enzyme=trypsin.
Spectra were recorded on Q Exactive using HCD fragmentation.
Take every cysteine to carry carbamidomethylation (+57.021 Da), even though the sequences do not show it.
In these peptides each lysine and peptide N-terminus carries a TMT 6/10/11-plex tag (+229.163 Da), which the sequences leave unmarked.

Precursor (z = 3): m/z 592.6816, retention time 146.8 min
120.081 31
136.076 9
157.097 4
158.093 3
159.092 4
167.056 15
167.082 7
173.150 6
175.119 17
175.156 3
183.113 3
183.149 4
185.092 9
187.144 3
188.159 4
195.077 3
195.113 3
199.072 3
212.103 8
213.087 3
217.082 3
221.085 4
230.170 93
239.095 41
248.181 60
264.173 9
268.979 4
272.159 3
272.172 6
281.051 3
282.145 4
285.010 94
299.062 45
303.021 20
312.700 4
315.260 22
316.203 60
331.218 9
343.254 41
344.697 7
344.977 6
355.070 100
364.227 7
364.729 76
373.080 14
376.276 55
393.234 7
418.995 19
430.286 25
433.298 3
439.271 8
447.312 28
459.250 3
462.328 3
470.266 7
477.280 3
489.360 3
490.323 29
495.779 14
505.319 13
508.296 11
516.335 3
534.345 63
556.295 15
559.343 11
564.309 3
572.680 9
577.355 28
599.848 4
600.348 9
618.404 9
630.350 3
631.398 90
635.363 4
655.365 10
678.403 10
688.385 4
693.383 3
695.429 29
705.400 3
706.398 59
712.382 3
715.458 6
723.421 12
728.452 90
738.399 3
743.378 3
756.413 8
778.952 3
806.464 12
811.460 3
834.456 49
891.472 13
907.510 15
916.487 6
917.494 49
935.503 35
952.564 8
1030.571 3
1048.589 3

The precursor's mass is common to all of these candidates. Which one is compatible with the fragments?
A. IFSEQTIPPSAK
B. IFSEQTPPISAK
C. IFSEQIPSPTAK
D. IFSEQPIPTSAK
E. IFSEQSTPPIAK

A
Matching the b and y ions to the spectrum gives 15 for A, 10 for B, 8 for C, 9 for D and 8 for E.

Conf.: almost certain
Peak labels: y1 at 376.28; y2 at 447.31; y3 at 534.35; y4 at 631.40; y4^2 at 316.20; y5 at 728.45; y5^2 at 364.73; y9^2 at 600.35; b1 at 343.25; b2 at 490.32; b3 at 577.36; b4 at 706.40; b5 at 834.46; b6 at 935.50; b7 at 1048.59; y2-NH3 at 430.29; y3-H2O at 516.34; b3-H2O at 559.34; b4-H2O at 688.39; b6-H2O at 917.49; b7-H2O at 1030.57; a1 at 315.26; a2 at 462.33; a4 at 678.40; a5 at 806.46; a6 at 907.51; int(PS-CO) at 157.10; int(PS-H2O) at 167.08; int(PS) at 185.09; int(PP) at 195.11; int(SE-H2O) at 199.07; int(SE) at 217.08; int(PPS) at 282.15; F immonium at 120.08; cleaved tag at 230.17